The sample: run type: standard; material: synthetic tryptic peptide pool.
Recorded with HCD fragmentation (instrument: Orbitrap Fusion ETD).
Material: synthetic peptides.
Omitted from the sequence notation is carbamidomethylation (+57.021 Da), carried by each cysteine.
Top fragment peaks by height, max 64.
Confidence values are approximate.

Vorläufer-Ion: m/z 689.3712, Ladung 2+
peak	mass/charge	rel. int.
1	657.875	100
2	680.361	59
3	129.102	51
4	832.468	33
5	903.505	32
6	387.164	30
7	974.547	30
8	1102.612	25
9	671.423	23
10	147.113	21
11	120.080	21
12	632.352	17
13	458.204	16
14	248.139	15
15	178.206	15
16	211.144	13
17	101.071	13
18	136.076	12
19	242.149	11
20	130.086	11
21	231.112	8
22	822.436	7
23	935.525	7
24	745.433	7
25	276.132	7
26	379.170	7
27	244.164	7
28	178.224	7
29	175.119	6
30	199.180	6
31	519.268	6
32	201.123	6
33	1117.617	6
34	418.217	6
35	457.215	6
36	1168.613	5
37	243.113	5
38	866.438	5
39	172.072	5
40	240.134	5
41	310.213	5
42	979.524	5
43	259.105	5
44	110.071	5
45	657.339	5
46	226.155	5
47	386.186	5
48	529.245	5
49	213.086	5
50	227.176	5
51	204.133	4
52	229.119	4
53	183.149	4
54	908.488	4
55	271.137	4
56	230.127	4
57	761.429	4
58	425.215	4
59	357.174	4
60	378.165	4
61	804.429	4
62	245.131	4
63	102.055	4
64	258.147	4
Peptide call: QFQAASLLTRGW
Confidence in the match: firm, 99%
Calculated monoisotopic mass: 1376.7201 Da
Intensity explained: 46%
Cleavages seen: 8 of 11
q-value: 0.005
Residues whose order the peaks leave open: Q1-F2, R10-W12
Peak annotations:
101.071 → a1
120.080 → imm. F
199.180 → int(LL-CO)
201.123 → int(SL)
227.176 → int(LL)
248.139 → a2
259.105 → b2-NH3
271.137 → int(QAA)
276.132 → b2
386.186 → b3-H2O
387.164 → b3-NH3
418.217 → y3
457.215 → b4-H2O
458.204 → b4-NH3
519.268 → y4
529.245 → b5-NH3
632.352 → y5
680.361 → p-H2O^2+
745.433 → y6
832.468 → y7
903.505 → y8
974.547 → y9
1102.612 → y10